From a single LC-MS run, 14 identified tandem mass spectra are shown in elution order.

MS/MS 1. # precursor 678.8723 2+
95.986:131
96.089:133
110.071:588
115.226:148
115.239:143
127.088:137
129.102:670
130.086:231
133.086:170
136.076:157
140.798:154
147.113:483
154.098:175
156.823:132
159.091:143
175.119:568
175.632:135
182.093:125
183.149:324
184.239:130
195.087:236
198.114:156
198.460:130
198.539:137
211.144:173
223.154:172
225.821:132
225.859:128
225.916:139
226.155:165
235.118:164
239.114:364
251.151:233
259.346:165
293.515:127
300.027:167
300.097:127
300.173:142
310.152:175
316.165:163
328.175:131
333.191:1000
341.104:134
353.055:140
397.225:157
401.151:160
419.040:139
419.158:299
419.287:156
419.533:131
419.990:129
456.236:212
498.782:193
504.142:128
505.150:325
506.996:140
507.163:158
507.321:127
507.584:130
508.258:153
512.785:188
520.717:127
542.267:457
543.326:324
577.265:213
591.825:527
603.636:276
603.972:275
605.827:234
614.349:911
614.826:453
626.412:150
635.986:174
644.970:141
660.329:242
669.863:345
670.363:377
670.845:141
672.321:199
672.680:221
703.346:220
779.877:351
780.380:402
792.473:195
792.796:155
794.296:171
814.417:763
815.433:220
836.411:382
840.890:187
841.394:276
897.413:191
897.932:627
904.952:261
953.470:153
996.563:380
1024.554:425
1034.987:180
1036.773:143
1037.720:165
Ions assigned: 147.113 y1, 333.191 y2, 543.326 y4, 328.175 b3, 542.267 b5, 814.417 b8, 456.236 b9(2+), 1024.554 b10, 512.785 b10(2+), 605.827 b11(2+), 129.102 y1-H2O, 130.086 y1-NH3, 316.165 y2-NH3, 300.173 a3, 996.563 a10, 669.863 parent-H2O(2+), 670.363 parent-NH3(2+), 397.225 internal PIW, 159.091 W immonium
Suggested sequence: GNRVDGSKPIWK
Est. probability: 0.99
Also possible: -
Elemental formula: C60H97N19O17 | Calculated mass: 1355.7310 Da | Share of listed intensity explained: 28% | Protein: FMR1-interacting protein NUFIP2 (NUFIP2, Q7Z417) | Residues: 270-281

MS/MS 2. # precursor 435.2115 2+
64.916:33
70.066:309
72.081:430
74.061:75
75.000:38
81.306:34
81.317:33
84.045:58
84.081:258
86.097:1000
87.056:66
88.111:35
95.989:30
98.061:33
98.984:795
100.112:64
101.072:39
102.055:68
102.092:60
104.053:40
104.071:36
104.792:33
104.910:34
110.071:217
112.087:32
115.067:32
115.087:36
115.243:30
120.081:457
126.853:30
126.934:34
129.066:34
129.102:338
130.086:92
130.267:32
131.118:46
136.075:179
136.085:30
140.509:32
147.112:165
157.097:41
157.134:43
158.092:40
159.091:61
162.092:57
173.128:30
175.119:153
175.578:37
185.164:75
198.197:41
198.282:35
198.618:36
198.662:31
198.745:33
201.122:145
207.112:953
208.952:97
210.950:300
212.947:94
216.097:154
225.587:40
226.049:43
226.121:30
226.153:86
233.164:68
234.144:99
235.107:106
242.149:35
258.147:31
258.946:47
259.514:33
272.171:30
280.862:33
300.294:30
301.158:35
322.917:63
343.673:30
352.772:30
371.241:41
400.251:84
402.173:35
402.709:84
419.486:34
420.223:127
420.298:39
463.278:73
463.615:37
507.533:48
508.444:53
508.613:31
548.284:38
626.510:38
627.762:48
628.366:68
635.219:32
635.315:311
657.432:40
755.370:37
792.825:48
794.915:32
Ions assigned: 147.112 y1, 234.144 y2, 420.223 y3, 548.284 y4, 635.315 y5, 235.107 b2, 129.102 y1-H2O, 130.086 y1-NH3, 207.112 a2, 402.173 internal SQW, 84.045 Q-NH3 immonium, 84.081 K-NH3 immonium, 101.072 Q immonium, 120.081 F immonium, 159.091 W immonium
Suggested sequence: SFSQWSK
Est. probability: 0.98
Also possible: -
Elemental formula: C40H56N10O12 | Calculated mass: 868.4079 Da | Share of listed intensity explained: 31% | Protein: Zinc finger protein 629 (ZNF629, Q9UEG4) | Residues: 158-164

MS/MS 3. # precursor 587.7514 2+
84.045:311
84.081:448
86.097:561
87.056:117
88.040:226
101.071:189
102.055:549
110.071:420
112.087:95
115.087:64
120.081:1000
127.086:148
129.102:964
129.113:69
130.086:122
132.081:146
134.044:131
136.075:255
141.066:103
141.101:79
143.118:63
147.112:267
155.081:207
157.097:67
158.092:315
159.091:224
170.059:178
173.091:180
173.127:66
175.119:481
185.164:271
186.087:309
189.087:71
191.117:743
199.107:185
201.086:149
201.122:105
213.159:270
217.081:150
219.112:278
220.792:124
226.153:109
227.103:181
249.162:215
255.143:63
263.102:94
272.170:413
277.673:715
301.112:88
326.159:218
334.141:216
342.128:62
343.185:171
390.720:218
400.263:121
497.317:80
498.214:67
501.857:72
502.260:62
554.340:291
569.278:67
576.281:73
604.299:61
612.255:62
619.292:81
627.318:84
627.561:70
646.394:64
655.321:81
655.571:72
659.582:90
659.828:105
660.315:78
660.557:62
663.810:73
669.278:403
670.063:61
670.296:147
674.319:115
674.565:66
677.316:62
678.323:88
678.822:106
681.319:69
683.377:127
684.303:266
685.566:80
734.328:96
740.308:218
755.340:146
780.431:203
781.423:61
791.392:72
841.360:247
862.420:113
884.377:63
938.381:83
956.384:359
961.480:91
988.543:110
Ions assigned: 175.119 y1, 498.214 y4, 612.255 y5, 669.278 y6, 740.308 y7, 841.360 y8, 956.384 y9, 219.112 b2, 334.141 b3, 158.092 y1-NH3, 938.381 y9-H2O, 191.117 a2, 87.056 N immonium, 88.040 D immonium, 112.087 R-NH3 immonium, 120.081 F immonium, 129.113 R immonium, 136.075 Y immonium
Suggested sequence: AFDTAGNGYCR
Est. probability: 0.99
Also possible: -
Elemental formula: C49H71N15O17S | Calculated mass: 1173.4873 Da | Share of listed intensity explained: 28% | Protein: Fatty acid synthase (FASN, P49327) | Residues: 214-224
Probably mixed in: WRPEDAEEAEHRGAERRPESFTTPEGPKPR [z=6] - 272.170 y2, 343.185 b2, 400.263 y3, 497.317 y4, 554.340 y5, 569.278 b4, 780.431 y7

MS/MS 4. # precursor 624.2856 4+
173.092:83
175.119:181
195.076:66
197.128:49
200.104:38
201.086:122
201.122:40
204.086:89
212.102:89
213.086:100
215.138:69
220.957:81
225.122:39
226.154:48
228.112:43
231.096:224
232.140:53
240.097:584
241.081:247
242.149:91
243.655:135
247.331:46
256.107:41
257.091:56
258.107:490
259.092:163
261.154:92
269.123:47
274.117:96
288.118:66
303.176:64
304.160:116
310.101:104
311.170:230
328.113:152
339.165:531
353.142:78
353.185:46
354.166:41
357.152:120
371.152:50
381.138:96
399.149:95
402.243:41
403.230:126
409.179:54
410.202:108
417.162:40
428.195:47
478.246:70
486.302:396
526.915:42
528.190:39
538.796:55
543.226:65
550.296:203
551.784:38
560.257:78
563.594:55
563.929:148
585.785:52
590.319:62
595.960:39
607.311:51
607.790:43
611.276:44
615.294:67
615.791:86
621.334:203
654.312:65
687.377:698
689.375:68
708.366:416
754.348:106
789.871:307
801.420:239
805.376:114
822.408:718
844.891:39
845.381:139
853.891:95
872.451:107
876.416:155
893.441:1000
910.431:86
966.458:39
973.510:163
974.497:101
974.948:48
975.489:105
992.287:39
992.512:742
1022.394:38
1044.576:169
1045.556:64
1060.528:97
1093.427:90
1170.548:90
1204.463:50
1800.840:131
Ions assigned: 261.154 y2, 486.302 y4, 243.655 y4(2+), 1170.548 y10, 585.785 y10(2+), 654.312 y11(2+), 754.348 y13(2+), 789.871 y14(2+), 526.915 y14(3+), 853.891 y15(2+), 910.431 y16(2+), 974.948 y17(2+), 259.092 b2, 417.162 b4, 844.891 y15-H2O(2+), 845.381 y15-NH3(2+), 966.458 y17-NH3(2+), 241.081 b2-H2O, 328.113 b3-H2O, 399.149 b4-H2O, 528.190 b5-H2O, 231.096 a2
Suggested sequence: EESAEELQAAEHPDEVEDPKNK
Est. probability: 0.99
Also possible: -
Elemental formula: C103H160N28O44 | Calculated mass: 2493.1143 Da | Share of listed intensity explained: 19% | Protein: Small acidic protein (SMAP, O00193) | Residues: 145-166
Probably mixed in: WSTANPSTVAGR [z=2] - 175.119 y1, 232.140 y2, 274.117 b2, 303.176 y3, 402.243 y4, 590.319 y6, 687.377 y7, 801.420 y8, 872.451 y9, 1060.528 y11

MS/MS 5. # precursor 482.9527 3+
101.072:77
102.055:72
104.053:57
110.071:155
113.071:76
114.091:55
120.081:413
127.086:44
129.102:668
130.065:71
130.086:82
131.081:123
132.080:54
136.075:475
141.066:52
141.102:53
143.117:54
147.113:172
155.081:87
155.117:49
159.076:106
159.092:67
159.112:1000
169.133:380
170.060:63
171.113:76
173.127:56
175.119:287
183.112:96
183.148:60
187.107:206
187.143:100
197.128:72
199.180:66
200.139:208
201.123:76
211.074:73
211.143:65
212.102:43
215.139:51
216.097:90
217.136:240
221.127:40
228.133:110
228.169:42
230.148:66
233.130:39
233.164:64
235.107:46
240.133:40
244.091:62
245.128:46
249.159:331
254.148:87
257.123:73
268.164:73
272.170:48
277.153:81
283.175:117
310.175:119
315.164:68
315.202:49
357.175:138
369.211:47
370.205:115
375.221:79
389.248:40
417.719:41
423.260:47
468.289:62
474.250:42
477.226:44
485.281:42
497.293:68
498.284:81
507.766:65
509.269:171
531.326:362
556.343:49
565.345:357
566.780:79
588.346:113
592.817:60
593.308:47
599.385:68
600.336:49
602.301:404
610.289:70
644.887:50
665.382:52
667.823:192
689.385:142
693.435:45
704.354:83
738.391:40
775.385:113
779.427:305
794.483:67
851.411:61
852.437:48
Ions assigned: 175.119 y1, 272.170 y2, 468.289 y4, 565.345 y5, 283.175 y5(2+), 693.435 y6, 794.483 y7, 531.326 y10(2+), 644.887 y12(2+), 159.076 b2, 588.346 b12(2+), 141.066 b2-H2O, 254.148 b3-H2O, 131.081 a2
Suggested sequence: GTLNPGLTKPPVPR
Est. probability: 0.99
Also possible: -
Elemental formula: C65H111N19O18 | Calculated mass: 1445.8354 Da | Share of listed intensity explained: 16% | Protein: Mastermind-like protein 1 (MAML1, Q92585) | Residues: 814-827

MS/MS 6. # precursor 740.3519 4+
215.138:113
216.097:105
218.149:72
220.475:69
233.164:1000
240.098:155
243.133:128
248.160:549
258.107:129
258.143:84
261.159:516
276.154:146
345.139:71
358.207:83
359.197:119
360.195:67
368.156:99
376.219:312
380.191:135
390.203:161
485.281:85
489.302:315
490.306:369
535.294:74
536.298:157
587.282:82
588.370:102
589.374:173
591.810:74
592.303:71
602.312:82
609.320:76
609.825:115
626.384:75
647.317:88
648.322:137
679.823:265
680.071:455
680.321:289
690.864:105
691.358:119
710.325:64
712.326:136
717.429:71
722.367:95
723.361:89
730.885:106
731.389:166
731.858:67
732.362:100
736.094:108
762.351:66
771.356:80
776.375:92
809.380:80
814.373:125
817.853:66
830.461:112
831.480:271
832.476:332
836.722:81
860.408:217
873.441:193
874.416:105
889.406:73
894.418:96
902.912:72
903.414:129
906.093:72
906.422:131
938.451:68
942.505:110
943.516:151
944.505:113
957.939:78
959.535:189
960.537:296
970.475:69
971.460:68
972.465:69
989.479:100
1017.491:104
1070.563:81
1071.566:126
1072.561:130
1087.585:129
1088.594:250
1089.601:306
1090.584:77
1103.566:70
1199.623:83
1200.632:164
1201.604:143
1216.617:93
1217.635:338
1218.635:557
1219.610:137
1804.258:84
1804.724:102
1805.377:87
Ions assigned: 276.154 y2, 647.317 y5, 776.375 y6, 1017.491 y8, 957.939 y16(2+), 836.722 y21(3+), 860.408 y22(3+), 906.093 y23(3+), 679.823 y23(4+), 243.133 b2, 380.191 b3, 390.203 b7(2+), 587.282 b10(2+), 817.853 b14(2+), 874.416 b15(2+), 902.912 b16(2+), 971.460 b17(2+), 771.356 b20(3+), 814.373 b21(3+), 258.143 y2-H2O, 894.418 b16-NH3(2+), 215.138 a2, 736.094 parent-NH3(4+), 680.071 y23(4+)+i, 680.321 y23(4+)+2i, 903.414 b16(2+)+i, 906.422 y23(3+)+i
Suggested sequence: LEHAEAKQHEDQSMIGHLQEELEEK
Est. probability: 0.99
Also possible: -
Elemental formula: C124H196N36O46S | Calculated mass: 2957.3825 Da | Share of listed intensity explained: 23% | Protein: Golgin subfamily A member 4 (GOLGA4, Q13439) | Residues: 1780-1804

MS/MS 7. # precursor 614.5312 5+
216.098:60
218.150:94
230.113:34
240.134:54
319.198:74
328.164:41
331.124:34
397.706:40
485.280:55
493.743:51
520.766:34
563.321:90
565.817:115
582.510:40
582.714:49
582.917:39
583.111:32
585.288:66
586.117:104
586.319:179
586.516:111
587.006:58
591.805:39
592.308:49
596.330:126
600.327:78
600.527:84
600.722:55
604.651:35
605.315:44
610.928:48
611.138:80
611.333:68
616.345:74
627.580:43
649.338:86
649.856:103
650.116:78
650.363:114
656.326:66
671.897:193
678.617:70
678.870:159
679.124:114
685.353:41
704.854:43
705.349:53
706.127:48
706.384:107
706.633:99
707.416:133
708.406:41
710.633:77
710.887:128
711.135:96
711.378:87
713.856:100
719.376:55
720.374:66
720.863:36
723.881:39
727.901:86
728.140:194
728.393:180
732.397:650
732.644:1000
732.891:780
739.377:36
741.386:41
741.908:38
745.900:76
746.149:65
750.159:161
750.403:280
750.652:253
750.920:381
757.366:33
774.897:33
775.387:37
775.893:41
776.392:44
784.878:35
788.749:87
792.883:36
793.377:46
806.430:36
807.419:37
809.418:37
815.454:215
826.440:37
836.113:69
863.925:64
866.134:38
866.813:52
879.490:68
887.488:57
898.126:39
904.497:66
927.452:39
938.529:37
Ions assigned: 218.150 y2, 319.198 y3, 563.321 y5, 887.488 y8, 565.817 y10(2+), 671.897 y12(2+), 707.416 y13(2+), 750.920 y14(2+), 815.454 y15(2+), 879.490 y16(2+), 904.497 y24(3+), 586.117 y26(5+), 600.327 y27(5+), 230.113 b3, 591.805 b11(2+), 656.326 b12(2+), 720.374 b13(2+), 863.925 b16(2+), 836.113 b23(3+), 711.378 b13-H2O(2+), 775.893 b14-H2O(2+), 776.392 b14-NH3(2+), 610.928 parent-H2O(5+), 331.124 internal SQD, 586.319 y26(5+)+i, 586.516 y26(5+)+2i, 592.308 b11(2+)+i, 600.527 y27(5+)+i, 600.722 y27(5+)+2i
Suggested sequence: AASQDHVRGFLEKESAIVSRPLNPFTAK
Est. probability: 0.99
Also possible: -
Elemental formula: C136H218N40O41 | Calculated mass: 3067.6203 Da | Share of listed intensity explained: 27% | Protein: Nitric oxide synthase-interacting protein (NOSIP, Q9Y314) | Residues: 105-132

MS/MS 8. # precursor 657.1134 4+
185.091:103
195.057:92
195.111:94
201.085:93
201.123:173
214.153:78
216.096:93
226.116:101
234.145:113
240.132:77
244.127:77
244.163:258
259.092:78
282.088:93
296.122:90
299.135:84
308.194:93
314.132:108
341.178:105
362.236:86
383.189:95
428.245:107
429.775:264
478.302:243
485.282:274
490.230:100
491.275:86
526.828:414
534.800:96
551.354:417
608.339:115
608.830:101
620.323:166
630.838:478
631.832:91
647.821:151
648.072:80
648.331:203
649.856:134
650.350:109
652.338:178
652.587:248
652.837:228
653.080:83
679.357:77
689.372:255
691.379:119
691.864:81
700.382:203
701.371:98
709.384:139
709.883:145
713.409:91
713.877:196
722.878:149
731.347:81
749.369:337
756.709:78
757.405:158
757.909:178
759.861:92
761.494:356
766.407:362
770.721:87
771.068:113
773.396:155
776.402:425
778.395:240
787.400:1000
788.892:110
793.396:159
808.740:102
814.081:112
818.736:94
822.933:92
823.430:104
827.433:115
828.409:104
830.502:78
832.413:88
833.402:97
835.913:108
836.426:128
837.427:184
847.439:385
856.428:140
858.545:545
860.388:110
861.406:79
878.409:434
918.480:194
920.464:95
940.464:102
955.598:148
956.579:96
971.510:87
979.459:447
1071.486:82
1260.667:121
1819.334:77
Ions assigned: 244.163 y2, 551.354 y5, 761.494 y7, 858.545 y8, 429.775 y8(2+), 955.598 y9, 478.302 y9(2+), 526.828 y10(2+), 856.428 b8, 1260.667 b12, 630.838 b12(2+), 679.357 b13(2+), 722.878 b14(2+), 787.400 b15(2+), 713.877 b14-H2O(2+), 778.395 b15-H2O(2+), 296.122 internal PSE-H2O, 308.194 internal PPL, 314.132 internal PSE
Suggested sequence: SGNTDKPRPPPLPSEPPPPLPPLPK
Est. probability: 0.90
Also possible: -
Elemental formula: C121H193N31O34 | Calculated mass: 2624.4326 Da | Share of listed intensity explained: 32% | Protein: Cyclin-T1 (CCNT1, O60563) | Residues: 702-726

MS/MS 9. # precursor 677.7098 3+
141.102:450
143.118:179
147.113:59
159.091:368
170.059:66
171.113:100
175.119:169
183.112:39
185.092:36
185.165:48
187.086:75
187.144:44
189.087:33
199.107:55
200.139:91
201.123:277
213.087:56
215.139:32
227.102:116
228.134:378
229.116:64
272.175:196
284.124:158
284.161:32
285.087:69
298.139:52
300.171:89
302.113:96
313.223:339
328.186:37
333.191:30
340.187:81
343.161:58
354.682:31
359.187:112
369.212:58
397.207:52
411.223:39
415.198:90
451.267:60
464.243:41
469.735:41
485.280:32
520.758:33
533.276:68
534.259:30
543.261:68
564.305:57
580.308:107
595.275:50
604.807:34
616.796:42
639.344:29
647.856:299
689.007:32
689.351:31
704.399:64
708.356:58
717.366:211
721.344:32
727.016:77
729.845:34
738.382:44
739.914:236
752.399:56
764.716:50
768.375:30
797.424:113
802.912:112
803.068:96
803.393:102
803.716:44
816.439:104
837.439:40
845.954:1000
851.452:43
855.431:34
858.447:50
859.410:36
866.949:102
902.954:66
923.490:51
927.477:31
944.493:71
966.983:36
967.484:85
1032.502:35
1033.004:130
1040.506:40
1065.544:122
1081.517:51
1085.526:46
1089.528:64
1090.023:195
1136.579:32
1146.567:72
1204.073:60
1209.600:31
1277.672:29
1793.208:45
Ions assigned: 175.119 y1, 647.856 y12(2+), 704.399 y13(2+), 739.914 y14(2+), 797.424 y15(2+), 845.954 y16(2+), 171.113 b2, 228.134 b3, 1277.672 y12-NH3, 639.344 y12-NH3(2+), 837.439 y16-NH3(2+), 143.118 a2, 200.139 a3, 284.124 internal PDA, 369.212 internal PTVA, 397.207 internal IPDA
Suggested sequence: LGGIPDALPTVAAPRPVCQR
Est. probability: 0.90
Also possible: -
Elemental formula: C89H151N27O25S | Calculated mass: 2030.1095 Da | Share of listed intensity explained: 32% | Protein: Programmed cell death protein 2-like (PDCD2L, Q9BRP1) | Residues: 32-51

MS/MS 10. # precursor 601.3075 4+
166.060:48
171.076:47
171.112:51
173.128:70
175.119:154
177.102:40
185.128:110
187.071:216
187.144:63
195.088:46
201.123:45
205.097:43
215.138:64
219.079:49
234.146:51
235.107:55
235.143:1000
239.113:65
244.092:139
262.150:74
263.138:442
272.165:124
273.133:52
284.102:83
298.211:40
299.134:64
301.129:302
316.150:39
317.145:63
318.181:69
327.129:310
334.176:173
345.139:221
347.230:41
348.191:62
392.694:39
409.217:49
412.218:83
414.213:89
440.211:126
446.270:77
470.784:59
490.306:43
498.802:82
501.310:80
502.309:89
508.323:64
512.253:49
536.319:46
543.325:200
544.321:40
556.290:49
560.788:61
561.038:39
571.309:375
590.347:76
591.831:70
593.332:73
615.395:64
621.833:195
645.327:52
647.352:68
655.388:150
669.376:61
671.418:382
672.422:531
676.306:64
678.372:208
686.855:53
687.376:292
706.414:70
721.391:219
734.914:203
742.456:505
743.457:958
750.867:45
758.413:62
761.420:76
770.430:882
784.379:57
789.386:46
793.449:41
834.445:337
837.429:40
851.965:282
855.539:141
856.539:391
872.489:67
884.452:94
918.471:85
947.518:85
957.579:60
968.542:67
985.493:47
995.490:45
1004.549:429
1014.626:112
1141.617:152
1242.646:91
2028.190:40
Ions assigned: 234.146 y2, 347.230 y3, 590.347 y5, 721.391 y6, 884.452 y7, 985.493 y8, 301.129 b2, 414.213 b3, 645.327 b11(2+), 750.867 b13-H2O(2+), 273.133 a2
Suggested sequence: YHLGEETFKLAQTYMDKLSK
Est. probability: 0.90
Also possible: -
Elemental formula: C109H168N26O33S | Calculated mass: 2401.1988 Da | Share of listed intensity explained: 7% | Protein: Amyloid protein-binding protein 2 (APPBP2, Q92624) | Residues: 179-198

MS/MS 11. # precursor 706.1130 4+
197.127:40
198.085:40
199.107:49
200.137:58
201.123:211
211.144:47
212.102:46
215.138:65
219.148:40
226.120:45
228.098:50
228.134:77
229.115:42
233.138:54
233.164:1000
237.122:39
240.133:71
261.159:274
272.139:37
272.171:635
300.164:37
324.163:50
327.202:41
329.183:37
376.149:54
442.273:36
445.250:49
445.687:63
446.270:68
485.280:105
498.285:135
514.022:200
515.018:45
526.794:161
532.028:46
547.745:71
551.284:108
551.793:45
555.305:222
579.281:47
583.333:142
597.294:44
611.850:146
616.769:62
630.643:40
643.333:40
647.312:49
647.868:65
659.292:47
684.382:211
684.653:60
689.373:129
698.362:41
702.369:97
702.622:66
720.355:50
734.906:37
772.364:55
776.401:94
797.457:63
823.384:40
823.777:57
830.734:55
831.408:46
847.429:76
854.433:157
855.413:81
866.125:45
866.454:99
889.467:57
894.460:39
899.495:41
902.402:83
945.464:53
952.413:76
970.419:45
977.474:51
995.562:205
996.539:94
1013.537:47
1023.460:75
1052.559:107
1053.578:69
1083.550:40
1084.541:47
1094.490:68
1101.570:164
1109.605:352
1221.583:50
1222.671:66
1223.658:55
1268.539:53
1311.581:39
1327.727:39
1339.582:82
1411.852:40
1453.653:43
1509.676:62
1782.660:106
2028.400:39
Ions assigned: 446.270 y4, 583.333 y5, 684.382 y6, 797.457 y7, 995.562 y9, 498.285 y9(2+), 526.794 y10(2+), 1109.605 y11, 555.305 y11(2+), 1222.671 y12, 611.850 y12(2+), 854.433 y25(3+), 261.159 b2, 1083.550 b9, 233.164 a2, 212.102 internal GGP, 228.134 internal LGG, 329.183 internal SALG
Suggested sequence: FIADCYTRLEAASSALGGPTLTHAVTR
Est. probability: 0.90
Also possible: -
Elemental formula: C123H197N35O39S | Calculated mass: 2820.4229 Da | Share of listed intensity explained: 37% | Protein: Ubiquitin carboxyl-terminal hydrolase 24 (USP24, Q9UPU5) | Residues: 869-895

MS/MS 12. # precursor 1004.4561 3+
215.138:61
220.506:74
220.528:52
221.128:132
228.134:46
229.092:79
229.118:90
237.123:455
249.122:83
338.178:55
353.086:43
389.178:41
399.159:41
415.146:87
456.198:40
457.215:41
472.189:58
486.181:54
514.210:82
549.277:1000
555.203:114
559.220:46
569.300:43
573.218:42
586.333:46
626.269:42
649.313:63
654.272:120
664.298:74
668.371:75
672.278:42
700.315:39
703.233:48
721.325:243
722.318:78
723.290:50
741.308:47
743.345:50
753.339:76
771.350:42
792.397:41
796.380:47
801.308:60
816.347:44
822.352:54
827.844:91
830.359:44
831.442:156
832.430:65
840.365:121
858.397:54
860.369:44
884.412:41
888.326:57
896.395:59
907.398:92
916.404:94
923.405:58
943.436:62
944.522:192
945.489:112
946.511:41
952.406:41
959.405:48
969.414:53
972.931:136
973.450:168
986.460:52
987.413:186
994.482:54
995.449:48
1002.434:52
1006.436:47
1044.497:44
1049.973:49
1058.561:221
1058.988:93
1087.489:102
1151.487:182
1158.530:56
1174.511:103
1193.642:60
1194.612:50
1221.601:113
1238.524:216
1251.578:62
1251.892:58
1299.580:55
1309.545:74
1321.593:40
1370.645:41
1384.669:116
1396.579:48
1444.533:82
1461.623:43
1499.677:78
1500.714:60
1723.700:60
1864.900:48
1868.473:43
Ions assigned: 237.123 y2, 338.178 y3, 896.395 y8, 995.449 y9, 1251.578 y12, 569.300 b5, 668.371 b6, 831.442 b7, 944.522 b8, 1058.561 b9, 1384.669 b11, 916.404 b15(2+), 822.352 y7-NH3, 907.398 b15-H2O(2+), 943.436 b16-NH3(2+), 1049.973 b18-NH3(2+), 457.215 internal NVGW
Suggested sequence: ISPDRVYINYYDM[+15.9949]NAANVGWNNSTFA
Est. probability: 0.90
Also possible: -
Elemental formula: C134H191N35O43S | Calculated mass: 3010.3556 Da | Share of listed intensity explained: 22% | Protein: Macrophage migration inhibitory factor (MIF, P14174) | Residues: 90-115

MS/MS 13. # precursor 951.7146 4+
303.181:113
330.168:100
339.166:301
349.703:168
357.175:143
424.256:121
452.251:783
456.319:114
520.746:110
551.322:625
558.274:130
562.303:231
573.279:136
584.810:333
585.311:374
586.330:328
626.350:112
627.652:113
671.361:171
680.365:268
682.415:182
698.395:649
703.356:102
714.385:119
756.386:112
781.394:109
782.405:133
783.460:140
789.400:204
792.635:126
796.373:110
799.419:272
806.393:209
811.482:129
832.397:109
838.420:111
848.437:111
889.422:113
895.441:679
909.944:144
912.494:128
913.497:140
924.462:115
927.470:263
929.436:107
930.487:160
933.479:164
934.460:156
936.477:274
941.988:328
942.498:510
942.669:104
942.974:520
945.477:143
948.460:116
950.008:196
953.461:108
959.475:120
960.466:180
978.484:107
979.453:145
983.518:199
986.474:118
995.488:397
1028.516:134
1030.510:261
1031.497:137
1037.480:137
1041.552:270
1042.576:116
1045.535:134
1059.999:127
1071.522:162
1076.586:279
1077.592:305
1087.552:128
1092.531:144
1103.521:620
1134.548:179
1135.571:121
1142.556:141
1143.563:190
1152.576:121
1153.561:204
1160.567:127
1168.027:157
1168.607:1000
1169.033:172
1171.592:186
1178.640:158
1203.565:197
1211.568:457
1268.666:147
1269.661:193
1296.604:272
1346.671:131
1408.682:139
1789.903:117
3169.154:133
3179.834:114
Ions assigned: 303.181 y3, 698.395 y7, 349.703 y7(2+), 811.482 y8, 1041.552 y10, 789.400 y15(2+), 1789.903 y17, 895.441 y17(2+), 995.488 y19(2+), 1059.999 y20(2+), 1103.521 y21(2+), 1168.027 y22(2+), 1211.568 y23(2+), 1296.604 y25(2+), 357.175 b3, 799.419 b7, 912.494 b8, 1269.661 b13, 626.350 y12-NH3(2+), 838.420 y16-NH3(2+), 986.474 y19-H2O(2+), 339.166 b3-H2O, 452.251 b4-H2O, 781.394 b7-H2O, 782.405 b7-NH3, 913.497 b8+i
Suggested sequence: LQDISELLATGAGLSESEAEPDGDHNITELPQAVAGR
Est. probability: 0.90
Also possible: -
Elemental formula: C160H259N45O62 | Calculated mass: 3802.8497 Da | Share of listed intensity explained: 33% | Protein: Suppressor of SWI4 1 homolog (PPAN, Q9NQ55) | Residues: 224-260

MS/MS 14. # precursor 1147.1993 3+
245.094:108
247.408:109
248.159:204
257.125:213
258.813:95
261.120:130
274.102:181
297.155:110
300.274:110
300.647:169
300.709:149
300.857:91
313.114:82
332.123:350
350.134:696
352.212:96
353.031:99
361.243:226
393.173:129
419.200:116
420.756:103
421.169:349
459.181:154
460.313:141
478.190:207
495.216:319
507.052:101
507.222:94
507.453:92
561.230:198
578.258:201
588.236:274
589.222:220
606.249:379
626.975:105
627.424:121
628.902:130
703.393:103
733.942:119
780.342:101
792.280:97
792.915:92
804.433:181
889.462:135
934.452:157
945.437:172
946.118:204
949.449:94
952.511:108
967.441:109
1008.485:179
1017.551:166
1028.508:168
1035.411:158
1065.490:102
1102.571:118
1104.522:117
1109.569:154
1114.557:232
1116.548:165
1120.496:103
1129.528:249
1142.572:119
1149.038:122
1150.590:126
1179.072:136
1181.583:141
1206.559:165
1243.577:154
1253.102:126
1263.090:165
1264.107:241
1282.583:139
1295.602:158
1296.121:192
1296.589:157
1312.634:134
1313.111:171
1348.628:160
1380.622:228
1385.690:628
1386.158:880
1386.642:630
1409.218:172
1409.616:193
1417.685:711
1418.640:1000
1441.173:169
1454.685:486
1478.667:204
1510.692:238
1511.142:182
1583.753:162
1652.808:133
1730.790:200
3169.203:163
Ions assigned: 248.159 y2, 361.243 y3, 460.313 y4, 703.393 y6, 804.433 y7, 1114.557 y9, 1583.753 y13, 934.452 y15(2+), 1417.685 y23(2+), 350.134 b3, 421.169 b4, 478.190 b5, 606.249 b6, 1296.589 b12, 1243.577 y20-NH3(2+), 332.123 b3-H2O, 588.236 b6-H2O, 589.222 b6-NH3, 393.173 a4, 578.258 a6, 257.125 internal AGQ, 274.102 internal SDA
Suggested sequence: FSDAGQPM[+15.9949]SFVLEFHFEPNEYFTNEVLTK
Est. probability: 0.90
Also possible: -
Elemental formula: C159H223N35O49S | Calculated mass: 3438.5755 Da | Share of listed intensity explained: 29% | Protein: Nucleosome assembly protein 1-like 1 (NAP1L1, P55209) | Residues: 203-231

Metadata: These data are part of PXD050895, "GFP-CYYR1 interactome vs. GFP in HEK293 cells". The specimen is from Homo sapiens. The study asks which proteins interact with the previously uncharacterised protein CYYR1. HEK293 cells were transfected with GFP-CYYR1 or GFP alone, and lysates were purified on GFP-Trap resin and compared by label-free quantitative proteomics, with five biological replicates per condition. The sample: strain: HEK293; material: cell lysate; extract: GFP-Trap affinity pull-down. Protease used: trypsin. Acquired on Q Exactive HF-X with HCD.